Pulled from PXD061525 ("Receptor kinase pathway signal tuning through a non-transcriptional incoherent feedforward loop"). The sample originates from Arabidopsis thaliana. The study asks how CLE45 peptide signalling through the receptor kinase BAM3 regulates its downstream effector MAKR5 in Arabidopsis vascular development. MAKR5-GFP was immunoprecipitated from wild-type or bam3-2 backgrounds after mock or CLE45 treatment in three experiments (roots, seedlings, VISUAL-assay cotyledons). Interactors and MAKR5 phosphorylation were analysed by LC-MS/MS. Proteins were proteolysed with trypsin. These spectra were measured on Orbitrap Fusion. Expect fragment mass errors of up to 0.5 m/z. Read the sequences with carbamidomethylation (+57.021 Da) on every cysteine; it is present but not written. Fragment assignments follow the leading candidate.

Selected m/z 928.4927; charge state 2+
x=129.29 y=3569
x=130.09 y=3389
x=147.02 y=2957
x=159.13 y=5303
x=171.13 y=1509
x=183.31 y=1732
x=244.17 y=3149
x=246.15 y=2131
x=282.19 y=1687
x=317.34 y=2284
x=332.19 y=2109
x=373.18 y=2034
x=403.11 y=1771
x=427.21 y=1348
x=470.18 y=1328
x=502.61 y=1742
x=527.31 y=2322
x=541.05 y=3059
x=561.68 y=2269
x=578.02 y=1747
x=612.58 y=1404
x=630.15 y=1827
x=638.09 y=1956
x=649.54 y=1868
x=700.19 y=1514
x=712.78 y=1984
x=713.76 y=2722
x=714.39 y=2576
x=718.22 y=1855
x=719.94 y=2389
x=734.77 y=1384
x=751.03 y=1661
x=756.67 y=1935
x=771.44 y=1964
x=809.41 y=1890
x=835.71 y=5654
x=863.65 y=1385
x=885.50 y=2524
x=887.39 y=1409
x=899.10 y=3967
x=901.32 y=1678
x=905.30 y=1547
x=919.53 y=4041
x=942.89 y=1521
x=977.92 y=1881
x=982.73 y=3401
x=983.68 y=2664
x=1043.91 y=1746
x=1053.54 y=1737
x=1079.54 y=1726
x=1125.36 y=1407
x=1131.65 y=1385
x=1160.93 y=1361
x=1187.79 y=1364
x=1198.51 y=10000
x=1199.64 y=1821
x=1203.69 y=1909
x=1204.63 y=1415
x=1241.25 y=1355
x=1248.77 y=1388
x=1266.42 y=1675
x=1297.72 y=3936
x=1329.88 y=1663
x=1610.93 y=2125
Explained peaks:
* 147.02 = y1 +K
* 246.15 = y2 +V
* 317.34 = y3 +A
* 527.31 = y5 +PL
* 982.73 = y9
* 1198.51 = y11 +TD
* 1297.72 = y12 +V
* 649.54 = y12++
* 771.44 = y14++ +DE
* 835.71 = y16++ +GA
* 244.17 = b3 +SVG
* 1610.93 = b16
* 1079.54 = y10-H2O
* 541.05 = b6-H2O
* 159.13 = a2
* 630.15 = a7
* 713.76 = y13++ or b14++
* 919.53 = precursor-H2O++
* 983.68 = y9 iso1
* 1199.64 = y11 iso1
Rank 1: SVGADEVTDGERLPLAVK, 0.99
Matched intensity: 44%